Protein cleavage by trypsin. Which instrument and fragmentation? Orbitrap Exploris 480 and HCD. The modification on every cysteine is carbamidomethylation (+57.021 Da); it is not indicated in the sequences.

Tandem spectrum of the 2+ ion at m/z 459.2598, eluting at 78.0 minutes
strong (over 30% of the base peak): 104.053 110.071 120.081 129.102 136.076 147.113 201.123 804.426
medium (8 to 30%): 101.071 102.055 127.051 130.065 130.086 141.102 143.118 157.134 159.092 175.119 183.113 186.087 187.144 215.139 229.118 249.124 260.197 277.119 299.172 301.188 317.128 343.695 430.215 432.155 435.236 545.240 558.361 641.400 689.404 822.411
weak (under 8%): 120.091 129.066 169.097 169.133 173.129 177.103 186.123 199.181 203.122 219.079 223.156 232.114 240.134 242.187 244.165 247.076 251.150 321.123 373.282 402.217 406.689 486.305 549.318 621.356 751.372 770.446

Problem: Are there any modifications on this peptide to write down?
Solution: Modifications to report: none.

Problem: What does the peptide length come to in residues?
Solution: The peptide is 8 residues long.

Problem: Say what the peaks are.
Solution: y1+ = 147.113, y2+ = 260.197, y3+ = 373.282, y5+ = 558.361, y6+ = 689.404, y7+ = 804.426, b2+ = 229.118, b5+ = 545.240, y1-H2O+ = 129.102, y1-NH3+ = 130.086, y2-H2O+ = 242.187, a2+ = 201.123, int GQI = 299.172, int MGQ = 317.128, int MGQI = 430.215, int DMGQ = 432.155, imm. Q = 101.071, imm. M = 104.053

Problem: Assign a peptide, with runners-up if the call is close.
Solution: {"LDMGQILK": "99%"}